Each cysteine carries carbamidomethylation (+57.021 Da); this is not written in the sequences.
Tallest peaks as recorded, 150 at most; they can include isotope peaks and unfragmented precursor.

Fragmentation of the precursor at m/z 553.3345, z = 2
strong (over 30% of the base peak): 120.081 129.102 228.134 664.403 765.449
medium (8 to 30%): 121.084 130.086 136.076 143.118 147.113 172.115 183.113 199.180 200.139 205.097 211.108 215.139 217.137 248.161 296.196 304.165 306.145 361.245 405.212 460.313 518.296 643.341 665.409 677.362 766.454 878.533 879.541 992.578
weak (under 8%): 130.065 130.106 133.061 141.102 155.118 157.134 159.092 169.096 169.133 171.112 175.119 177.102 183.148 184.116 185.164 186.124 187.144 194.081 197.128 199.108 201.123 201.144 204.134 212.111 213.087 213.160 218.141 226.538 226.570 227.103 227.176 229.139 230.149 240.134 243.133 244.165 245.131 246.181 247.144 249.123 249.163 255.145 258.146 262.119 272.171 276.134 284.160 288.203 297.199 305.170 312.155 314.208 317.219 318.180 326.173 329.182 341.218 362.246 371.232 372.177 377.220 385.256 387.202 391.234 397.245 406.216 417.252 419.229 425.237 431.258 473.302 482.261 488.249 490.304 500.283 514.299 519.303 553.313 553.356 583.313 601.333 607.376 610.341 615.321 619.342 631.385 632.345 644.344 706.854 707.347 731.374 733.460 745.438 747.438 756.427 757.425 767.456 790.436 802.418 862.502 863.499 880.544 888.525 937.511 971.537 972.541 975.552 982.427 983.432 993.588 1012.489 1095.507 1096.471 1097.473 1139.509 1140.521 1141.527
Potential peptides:
#1 LNITGFVITK [99%]
Chemical formula: C52H88N12O14
Error: +0.1 ppm
Taxon: Fervidobacterium pennivorans
Observed mass: 1104.654 Da
Residues whose order the peaks leave open: none
Peak labels:
120.081: immonium F
121.084: immonium F iso1
129.102: y1-H2O
130.086: y1-NH3
130.106: y1-H2O iso1
147.113: y1
177.102: GF-CO internal
185.164: VI-CO internal
187.144: IT-CO internal
197.128: IT-H2O internal
200.139: a2
201.144: a2 iso1
205.097: GF internal
211.108: b2-NH3
212.111: b2-NH3 iso1
213.160: VI internal
215.139: IT internal
228.134: b2
229.139: b2 iso1
230.149: y2-H2O
247.144: FV internal
248.161: y2
249.163: y2 iso1
296.196: VIT-H2O internal
297.199: VIT-H2O internal iso1
304.165: GFV internal
305.170: GFV internal iso1
306.145: TGF internal
314.208: VIT internal
329.182: NIT internal
341.218: b3
361.245: y3
362.246: y3 iso1
405.212: TGFV internal
406.216: TGFV internal iso1
417.252: GFVI internal
419.229: ITGF internal
425.237: b4-NH3
431.258: y8-NH3^2
460.313: y4
482.261: b5-NH3
607.376: y5
664.403: y6
665.409: y6 iso1
747.438: y7-H2O
765.449: y7
766.454: y7 iso1
767.456: y7 iso2
878.533: y8
879.541: y8 iso1
880.544: y8 iso2
975.552: y9-NH3
992.578: y9
993.588: y9 iso1
Apparently also in the isolation window: M[+15.9949]LNKLDAVLEEIPR (3+, m/z 552.97): y1 175.119, y2 272.171, y3 385.256, y4 514.299, y5 643.341, b6 731.374, y6 756.427, b7 802.418

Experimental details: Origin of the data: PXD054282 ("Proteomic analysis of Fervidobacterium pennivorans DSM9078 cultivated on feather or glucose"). The sample was obtained from Fervidobacterium pennivorans DSM 9078. The protease here was trypsin. Spectrometer: Orbitrap Exploris 480.